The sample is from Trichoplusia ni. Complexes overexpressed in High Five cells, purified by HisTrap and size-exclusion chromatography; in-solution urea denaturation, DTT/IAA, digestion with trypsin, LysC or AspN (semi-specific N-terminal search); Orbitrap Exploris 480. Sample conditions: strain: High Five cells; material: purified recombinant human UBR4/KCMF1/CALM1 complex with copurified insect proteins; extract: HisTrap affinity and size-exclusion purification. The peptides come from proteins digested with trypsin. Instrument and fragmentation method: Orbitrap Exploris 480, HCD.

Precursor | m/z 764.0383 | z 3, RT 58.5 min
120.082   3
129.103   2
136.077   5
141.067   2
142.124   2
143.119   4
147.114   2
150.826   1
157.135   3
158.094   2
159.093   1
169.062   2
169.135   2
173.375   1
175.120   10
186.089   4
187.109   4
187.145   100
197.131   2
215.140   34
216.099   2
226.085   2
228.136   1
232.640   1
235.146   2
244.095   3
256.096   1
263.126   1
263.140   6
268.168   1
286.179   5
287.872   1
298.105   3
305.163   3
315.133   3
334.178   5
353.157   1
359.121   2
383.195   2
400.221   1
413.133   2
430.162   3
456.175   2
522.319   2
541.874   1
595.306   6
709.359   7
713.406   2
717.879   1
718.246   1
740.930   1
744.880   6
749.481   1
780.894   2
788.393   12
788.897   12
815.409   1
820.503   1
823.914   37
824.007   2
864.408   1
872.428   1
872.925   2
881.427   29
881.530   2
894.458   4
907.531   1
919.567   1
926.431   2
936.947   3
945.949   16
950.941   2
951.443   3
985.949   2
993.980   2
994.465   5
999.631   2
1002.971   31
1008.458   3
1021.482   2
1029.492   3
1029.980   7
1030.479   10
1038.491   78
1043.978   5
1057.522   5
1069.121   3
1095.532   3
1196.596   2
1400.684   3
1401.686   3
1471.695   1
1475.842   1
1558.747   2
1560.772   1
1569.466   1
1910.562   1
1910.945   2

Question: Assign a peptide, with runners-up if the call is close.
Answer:
1. TLANEDASAGFRYGLEC[+57.0215]LFR [99%]

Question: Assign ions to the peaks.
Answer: 187.145 is a2; 1038.491 is y18(2+); 823.914 is y14(2+); 215.140 is b2; 1002.971 is y17(2+); 881.427 is y15(2+); 945.949 is y16(2+); 788.897 is y13(2+) M+1; 788.393 is y13(2+); 1030.479 is y18-NH3(2+) M+1; 175.120 is y1; 1029.980 is y18-NH3(2+); 709.359 is y11(2+); 595.306 is y4; 744.880 is y12(2+); 136.077 is imm(Y); 994.465 is y17-NH3(2+); 1057.522 is y8; 286.179 is b3; 334.178 is int(YGL); 186.089 is int(AN); 894.458 is y7; 936.947 is y16-H2O(2+); 430.162 is int(ANED); 315.133 is int(ANE); 1401.686 is y11-NH3 M+1; 1400.684 is y11-NH3; 120.082 is imm(F); 244.095 is int(NE); 1029.492 is y18-H2O(2+); 305.163 is y2-NH3; 1196.596 is y9-NH3; 872.925 is y15-H2O(2+) M+1; 216.099 is int(SAG); 383.195 is b4-NH3; 1558.747 is y13-NH3; 197.131 is b2-H2O; 226.085 is int(NE-H2O); 158.094 is y1-NH3; 359.121 is int(NED); 872.428 is y15-H2O(2+); 815.409 is y14-NH3(2+); 400.221 is b4; 268.168 is b3-H2O